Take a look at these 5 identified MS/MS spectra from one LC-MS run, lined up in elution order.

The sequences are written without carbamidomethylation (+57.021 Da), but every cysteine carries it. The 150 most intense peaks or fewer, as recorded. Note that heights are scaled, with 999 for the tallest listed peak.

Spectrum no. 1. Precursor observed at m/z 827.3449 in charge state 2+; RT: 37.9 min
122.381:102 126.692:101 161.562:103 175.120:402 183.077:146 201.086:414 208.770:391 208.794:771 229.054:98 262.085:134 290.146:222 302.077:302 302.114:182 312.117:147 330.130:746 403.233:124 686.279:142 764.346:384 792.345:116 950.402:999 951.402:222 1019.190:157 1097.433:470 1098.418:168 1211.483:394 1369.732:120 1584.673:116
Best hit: EAELNM[Oxidation]GENSCIDR
Est. probability: 99%
Modified residues: oxidation on M6
Calculated monoisotopic mass: 1652.6770 Da
Mass error: -1.1 ppm
Source protein: Mitochondrial import inner membrane translocase subunit TIM10 (TIM10, Q9ZW33)
Species: Arabidopsis thaliana
Ions assigned: 175.120 y1; 183.077 b2-18; 201.086 b2; 262.085 int(NM[Oxidation]); 290.146 y2; 312.117 b3-18; 330.130 b3; 403.233 y3; 686.279 b6-18; 764.346 y6; 950.402 y8; 951.402 y8+i; 1097.433 y9; 1211.483 y10

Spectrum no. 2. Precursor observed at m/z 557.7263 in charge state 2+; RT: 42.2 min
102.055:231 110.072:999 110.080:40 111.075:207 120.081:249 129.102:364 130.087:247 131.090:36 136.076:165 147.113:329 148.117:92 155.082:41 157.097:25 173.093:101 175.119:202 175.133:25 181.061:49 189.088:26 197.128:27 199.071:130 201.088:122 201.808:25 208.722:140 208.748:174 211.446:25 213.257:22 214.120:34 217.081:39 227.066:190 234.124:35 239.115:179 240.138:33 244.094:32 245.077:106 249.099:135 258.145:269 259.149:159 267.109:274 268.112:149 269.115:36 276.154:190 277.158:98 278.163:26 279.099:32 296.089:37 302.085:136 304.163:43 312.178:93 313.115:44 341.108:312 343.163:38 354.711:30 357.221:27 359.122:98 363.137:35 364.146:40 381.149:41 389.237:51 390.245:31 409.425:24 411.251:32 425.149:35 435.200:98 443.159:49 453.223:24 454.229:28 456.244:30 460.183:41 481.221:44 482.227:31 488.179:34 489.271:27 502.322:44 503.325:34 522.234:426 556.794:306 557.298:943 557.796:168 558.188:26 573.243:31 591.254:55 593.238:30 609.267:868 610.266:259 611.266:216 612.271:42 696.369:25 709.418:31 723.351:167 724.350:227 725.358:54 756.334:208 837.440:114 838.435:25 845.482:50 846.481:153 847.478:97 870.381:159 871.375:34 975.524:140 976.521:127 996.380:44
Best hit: EDNFSSMER
Est. probability: 99%
Modified residues: none
Calculated monoisotopic mass: 1113.4397 Da
Mass error: -1.5 ppm
Ions assigned: 102.055 a1; 120.081 F immonium; 175.119 y1; 217.081 a2; 227.066 b2-18; 245.077 b2; 304.163 y2; 341.108 b3-18; 359.122 b3; 435.200 y3; 488.179 b4-18; 522.234 y4; 591.254 y5-18; 609.267 y5; 610.266 y5+i; 756.334 y6; 870.381 y7

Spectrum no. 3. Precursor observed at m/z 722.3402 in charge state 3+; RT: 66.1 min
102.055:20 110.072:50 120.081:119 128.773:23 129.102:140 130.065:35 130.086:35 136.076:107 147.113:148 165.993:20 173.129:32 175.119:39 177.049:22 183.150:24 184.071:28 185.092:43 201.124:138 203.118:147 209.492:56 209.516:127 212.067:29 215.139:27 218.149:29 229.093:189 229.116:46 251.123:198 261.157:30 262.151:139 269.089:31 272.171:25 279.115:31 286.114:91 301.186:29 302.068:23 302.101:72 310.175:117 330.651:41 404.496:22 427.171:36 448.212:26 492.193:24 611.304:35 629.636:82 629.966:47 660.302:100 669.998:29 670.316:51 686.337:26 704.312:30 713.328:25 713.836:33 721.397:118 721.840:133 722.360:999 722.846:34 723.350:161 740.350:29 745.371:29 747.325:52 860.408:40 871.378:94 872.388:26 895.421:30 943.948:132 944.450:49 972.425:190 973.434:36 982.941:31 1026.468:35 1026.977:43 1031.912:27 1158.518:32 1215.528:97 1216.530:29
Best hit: ISSEFDDRINGALSPDADSR
Est. probability: 90%
Modified residues: none
Calculated monoisotopic mass: 2164.0033 Da
Mass error: -2.1 ppm
Ions assigned: 102.055 E immonium; 120.081 F immonium; 173.129 a2; 175.119 y1; 201.124 b2; 262.151 y2; 330.651 y6^2; 448.212 y4; 660.302 y6; 747.325 y7; 860.408 y8; 982.941 y18^2; 1026.468 y19^2; 1026.977 y19^2+i
Probably mixed in: NNGWTMESVDYK, 2+, precursor 722.32. Ions: 147.113 y1; 229.093 b2; 286.114 b3; 310.175 y2; 611.304 y5; 740.350 y6; 1158.518 y9; 1215.528 y10

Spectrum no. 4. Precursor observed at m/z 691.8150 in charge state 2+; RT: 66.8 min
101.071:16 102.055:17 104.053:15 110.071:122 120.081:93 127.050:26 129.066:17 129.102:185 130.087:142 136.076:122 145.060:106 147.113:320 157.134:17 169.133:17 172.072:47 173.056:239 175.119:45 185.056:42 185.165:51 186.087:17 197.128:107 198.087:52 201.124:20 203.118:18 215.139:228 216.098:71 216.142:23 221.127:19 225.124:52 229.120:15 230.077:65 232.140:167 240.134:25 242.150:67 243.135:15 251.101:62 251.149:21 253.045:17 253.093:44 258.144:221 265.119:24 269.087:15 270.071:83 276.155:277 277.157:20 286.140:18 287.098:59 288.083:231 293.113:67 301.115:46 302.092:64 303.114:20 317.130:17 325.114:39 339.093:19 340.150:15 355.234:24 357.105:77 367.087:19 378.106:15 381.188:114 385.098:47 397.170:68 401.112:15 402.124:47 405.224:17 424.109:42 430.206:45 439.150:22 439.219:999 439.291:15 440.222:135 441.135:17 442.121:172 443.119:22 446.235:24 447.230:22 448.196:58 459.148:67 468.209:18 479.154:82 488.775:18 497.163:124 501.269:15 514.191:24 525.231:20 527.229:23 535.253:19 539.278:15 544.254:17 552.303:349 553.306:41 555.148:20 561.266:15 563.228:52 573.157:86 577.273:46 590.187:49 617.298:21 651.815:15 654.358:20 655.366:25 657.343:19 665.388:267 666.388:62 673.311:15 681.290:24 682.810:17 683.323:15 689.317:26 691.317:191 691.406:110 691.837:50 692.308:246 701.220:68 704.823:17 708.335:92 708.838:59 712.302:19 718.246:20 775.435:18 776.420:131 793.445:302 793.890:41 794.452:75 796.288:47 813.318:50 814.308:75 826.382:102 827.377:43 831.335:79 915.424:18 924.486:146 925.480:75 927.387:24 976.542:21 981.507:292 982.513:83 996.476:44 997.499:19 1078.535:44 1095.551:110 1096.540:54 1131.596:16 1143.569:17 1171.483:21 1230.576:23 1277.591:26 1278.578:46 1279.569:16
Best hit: DGDNGMQLIYEK
Est. probability: 99%
Modified residues: none
Calculated monoisotopic mass: 1381.6184 Da
Mass error: -2.1 ppm
Source protein: Uridine/cytidine kinase UKL1, chloroplastic (UKL2, Q9LK34)
Species: Arabidopsis thaliana
Ions assigned: 101.071 Q immonium; 102.055 E immonium; 104.053 M immonium; 129.102 y1-18; 130.087 y1-17; 136.076 Y immonium; 145.060 a2; 147.113 y1; 172.072 int(NG); 173.056 b2; 230.077 int(DN); 242.150 int(QL); 258.144 y2-18; 265.119 int(YE-28); 270.071 b3-18; 276.155 y2; 277.157 y2+i; 287.098 int(GDN); 288.083 b3; 293.113 int(YE); 303.114 int(NGM); 317.130 int(GMQ); 355.234 int(QLI); 385.098 b4-17; 402.124 b4; 439.219 y3; 440.222 y3+i; 441.135 b5-18; 442.121 b5-17; 459.148 b5; 539.278 y9-18^2; 552.303 y4; 553.306 y4+i; 573.157 b6-17; 590.187 b6; 665.388 y5; 666.388 y5+i; 682.810 precursor-18^2; 701.220 b7-17; 718.246 b7; 775.435 y6-18; 776.420 y6-17; 793.445 y6; 794.452 y6+i; 813.318 b8-18; 814.308 b8-17; 831.335 b8; 924.486 y7; 927.387 b9-17; 981.507 y8; 982.513 y8+i; 1095.551 y9

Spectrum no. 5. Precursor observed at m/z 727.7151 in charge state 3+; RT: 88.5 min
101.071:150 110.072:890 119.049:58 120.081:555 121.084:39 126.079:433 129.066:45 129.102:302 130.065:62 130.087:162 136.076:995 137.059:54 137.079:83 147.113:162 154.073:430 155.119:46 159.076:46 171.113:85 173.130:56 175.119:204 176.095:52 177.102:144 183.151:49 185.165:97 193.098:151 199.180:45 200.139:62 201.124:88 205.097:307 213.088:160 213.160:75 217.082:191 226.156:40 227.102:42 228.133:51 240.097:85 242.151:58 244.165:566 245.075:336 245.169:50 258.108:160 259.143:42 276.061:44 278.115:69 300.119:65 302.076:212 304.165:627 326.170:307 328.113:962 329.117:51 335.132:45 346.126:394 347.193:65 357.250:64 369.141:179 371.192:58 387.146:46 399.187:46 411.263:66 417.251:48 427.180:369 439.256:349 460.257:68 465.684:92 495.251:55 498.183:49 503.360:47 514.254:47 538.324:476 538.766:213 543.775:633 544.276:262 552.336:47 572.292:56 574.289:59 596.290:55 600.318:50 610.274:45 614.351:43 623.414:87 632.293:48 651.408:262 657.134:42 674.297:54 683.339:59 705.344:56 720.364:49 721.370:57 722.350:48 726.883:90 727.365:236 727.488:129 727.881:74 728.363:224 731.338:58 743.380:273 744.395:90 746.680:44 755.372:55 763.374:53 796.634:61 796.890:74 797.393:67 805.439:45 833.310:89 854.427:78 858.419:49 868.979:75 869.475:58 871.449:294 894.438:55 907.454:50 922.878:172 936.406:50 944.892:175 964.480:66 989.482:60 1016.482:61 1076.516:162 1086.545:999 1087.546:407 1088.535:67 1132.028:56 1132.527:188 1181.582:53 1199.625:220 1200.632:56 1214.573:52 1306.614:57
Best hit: DETVPDLLVLPPGSDLHAHR
Est. probability: 90%
Modified residues: none
Calculated monoisotopic mass: 2180.1226 Da
Mass error: +0.4 ppm
Ions assigned: 110.072 H immonium; 175.119 y1; 217.082 a2; 245.075 b2; 326.170 int(PDL); 328.113 b3-18; 329.117 b3-18+i; 346.126 b3; 427.180 b4-18; 439.256 int(PDLL); 495.251 y9^2; 538.324 int(PDLLV); 543.775 y10^2; 544.276 y10^2+i; 600.318 y11^2; 651.408 int(PDLLVL); 868.979 y16^2; 869.475 y16^2+i; 964.480 b9-18; 989.482 y9; 1086.545 y10; 1087.546 y10+i; 1199.625 y11; 1200.632 y11+i

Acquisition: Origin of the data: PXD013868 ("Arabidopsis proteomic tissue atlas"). The material is from Arabidopsis thaliana. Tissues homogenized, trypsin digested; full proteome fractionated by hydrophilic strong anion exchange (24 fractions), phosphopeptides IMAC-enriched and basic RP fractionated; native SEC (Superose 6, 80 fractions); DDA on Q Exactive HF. The sample: strain: Columbia-0; genotype: wild type. Proteolytic enzyme: trypsin. The measurements used Q Exactive HF as the mass spectrometer and HCD for fragmentation.